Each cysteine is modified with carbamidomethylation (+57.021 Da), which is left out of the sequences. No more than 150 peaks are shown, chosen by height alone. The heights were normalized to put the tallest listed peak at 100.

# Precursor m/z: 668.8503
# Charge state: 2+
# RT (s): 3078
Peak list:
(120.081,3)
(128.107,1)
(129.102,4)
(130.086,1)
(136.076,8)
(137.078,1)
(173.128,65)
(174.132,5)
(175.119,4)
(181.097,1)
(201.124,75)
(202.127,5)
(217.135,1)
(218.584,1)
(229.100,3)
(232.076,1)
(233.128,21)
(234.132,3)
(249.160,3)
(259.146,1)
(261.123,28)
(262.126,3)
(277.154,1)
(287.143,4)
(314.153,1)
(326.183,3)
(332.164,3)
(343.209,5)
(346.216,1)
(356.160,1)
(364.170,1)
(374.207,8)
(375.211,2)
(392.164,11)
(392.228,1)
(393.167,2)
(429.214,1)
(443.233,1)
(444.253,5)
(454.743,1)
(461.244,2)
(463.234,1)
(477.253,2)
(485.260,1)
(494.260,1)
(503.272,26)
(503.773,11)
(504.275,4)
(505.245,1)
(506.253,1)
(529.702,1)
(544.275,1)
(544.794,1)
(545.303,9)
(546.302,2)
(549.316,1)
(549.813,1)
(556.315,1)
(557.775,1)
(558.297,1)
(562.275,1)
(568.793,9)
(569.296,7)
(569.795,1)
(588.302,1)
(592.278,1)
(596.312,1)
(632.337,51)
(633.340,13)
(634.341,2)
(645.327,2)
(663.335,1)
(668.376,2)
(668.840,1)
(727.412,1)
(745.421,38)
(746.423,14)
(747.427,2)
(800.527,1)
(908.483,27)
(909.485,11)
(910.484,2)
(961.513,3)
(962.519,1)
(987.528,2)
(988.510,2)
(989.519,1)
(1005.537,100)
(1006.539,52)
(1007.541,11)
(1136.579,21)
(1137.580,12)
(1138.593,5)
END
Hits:
- TVMPYISTTPAR (confidence 99%)
Modifications: none
Elemental formula: C59H97N15O18S
Monoisotopic mass: 1335.6857 Da
Precursor mass error: +0.3 ppm
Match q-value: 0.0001
Source protein: Integrin beta (LOC127368572, A0A8P4KS23)
Residues: 206-217
Peak identities:
- 136.076: imm(Y)
- 137.078: imm(Y) isotope
- 173.128: a2
- 174.132: a2 isotope
- 175.119: y1
- 201.124: b2
- 202.127: b2 isotope
- 229.100: int(MP)
- 233.128: int(PY-CO)
- 234.132: int(PY-CO) isotope
- 249.160: int(YI-CO)
- 261.123: int(PY)
- 262.126: int(PY) isotope
- 277.154: int(YI)
- 314.153: b3-H2O
- 326.183: y3-NH3
- 332.164: b3
- 343.209: y3
- 374.207: int(PYI)
- 375.211: int(PYI) isotope
- 392.164: int(MPY)
- 393.167: int(MPY) isotope
- 429.214: b4
- 444.253: y4
- 454.743: y8++
- 503.272: y9++
- 503.773: y9++ isotope
- 504.275: y9++ 2nd isotope
- 505.245: int(MPYI)
- 545.303: y5
- 546.302: y5 isotope
- 568.793: y10++
- 569.296: y10++ isotope
- 569.795: y10++ 2nd isotope
- 592.278: b5
- 632.337: y6
- 633.340: y6 isotope
- 634.341: y6 2nd isotope
- 663.335: int(PYISTT)
- 727.412: y7-H2O
- 745.421: y7
- 746.423: y7 isotope
- 747.427: y7 2nd isotope
- 908.483: y8
- 909.485: y8 isotope
- 910.484: y8 2nd isotope
- 987.528: y9-H2O
- 988.510: y9-NH3
- 989.519: y9-NH3 isotope
- 1005.537: y9
- 1006.539: y9 isotope
- 1007.541: y9 2nd isotope
- 1136.579: y10
- 1137.580: y10 isotope
- 1138.593: y10 2nd isotope

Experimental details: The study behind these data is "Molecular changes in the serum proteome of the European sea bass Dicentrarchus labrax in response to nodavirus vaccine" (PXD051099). The sample was sourced from Dicentrarchus labrax. Experimental condition: material: blood serum. The digesting enzyme was trypsin. Mass spectrometer: Orbitrap Exploris 480.